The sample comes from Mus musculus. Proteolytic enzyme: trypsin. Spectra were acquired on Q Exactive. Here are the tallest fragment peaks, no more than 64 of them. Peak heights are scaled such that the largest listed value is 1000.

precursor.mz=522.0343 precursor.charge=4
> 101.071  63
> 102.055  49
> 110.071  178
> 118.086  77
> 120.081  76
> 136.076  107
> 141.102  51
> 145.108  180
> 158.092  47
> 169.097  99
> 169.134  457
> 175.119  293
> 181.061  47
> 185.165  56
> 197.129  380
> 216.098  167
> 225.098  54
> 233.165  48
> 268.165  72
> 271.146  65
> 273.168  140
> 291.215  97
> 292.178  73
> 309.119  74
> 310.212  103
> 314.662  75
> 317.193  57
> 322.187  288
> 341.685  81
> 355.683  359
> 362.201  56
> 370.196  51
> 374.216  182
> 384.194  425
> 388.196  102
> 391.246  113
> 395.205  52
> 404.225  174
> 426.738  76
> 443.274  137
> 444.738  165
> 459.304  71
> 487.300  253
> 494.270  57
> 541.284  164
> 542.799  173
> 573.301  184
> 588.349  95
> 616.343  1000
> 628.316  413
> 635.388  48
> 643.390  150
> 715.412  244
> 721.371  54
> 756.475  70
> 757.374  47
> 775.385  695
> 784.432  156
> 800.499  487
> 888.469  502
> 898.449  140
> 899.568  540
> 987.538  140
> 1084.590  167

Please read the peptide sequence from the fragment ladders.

The 4+ precursor ion, m/z 522.0343, has neutral mass 2084.108 Da.

From the C-terminus, the y series, with water plus one proton (19.018) as its origin:
y1 175.119: +156.101 = R
y3 317.193: +142.074 = a mass that would fit A + A
y4 404.225: +87.032 = S
y5 541.284: +137.059 = H
y6 628.316: +87.032 = S
y7 775.385: +147.069 = F
y8 888.469: +113.084 = L/I
y9 987.538: +99.069 = V
y10 1084.590: +97.052 = P
Interval from the last y ion to the full peptide (MH+): 1000.53 = a gap that this step does not resolve

The b-ion series, read from the N-terminus, with a start of 1.007 (one proton):
b1 273.168: +272.161 = Q with the terminal +144.10
b2 374.216: +101.048 = T
b3 487.300: +113.084 = L/I
b4 616.343: +129.043 = E
b5 715.412: +99.069 = V

Between the cleavages of b 715.412 and y 1084.590, by the precursor mass: 286.12 = a gap that this step does not resolve

The steps fix [+144.1021]-QTLEV[gap 286.12]PVLFSHS[gap 142.074]R, where a mass stands for residues that they leave open. Each L may be isoleucine.

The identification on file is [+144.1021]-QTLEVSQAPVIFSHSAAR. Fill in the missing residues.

The gap of 286.12 is SQA, calculated 286.128.
The gap of 142.074 is AA, calculated 142.074.
Calculated mass 2084.114 Da; observed 2084.108 Da.

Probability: 0.99
Identified fragments: imm(Q) (101.071) | imm(E) (102.055) | imm(H) (110.071) | imm(F) (120.081) | int. AP-CO (141.102) | tag ion (145.108) | y1-NH3 (158.092) | int. AP (169.097) | int. PV-CO (169.134) | y1 (175.119) | int. PV (197.129) | int. SQ (216.098) | int. SH (225.098) | int. APV (268.165) | y5++ (271.146) | b1 (273.168) | int. PVI (310.212) | y6++ (314.662) | y3 (317.193) | y10+++ (362.201) | b2 (374.216) | y7++ (388.196) | y4 (404.225) | y8++ (444.738) | a3 (459.304) | b3 (487.300) | y9++ (494.270) | y5 (541.284) | y10++ (542.799) | a4 (588.349) | b4 (616.343) | y6 (628.316) | b5 (715.412) | y7-H2O (757.374) | y7 (775.385) | b6-H2O (784.432) | y8 (888.469) | y9 (987.538) | y10 (1084.590)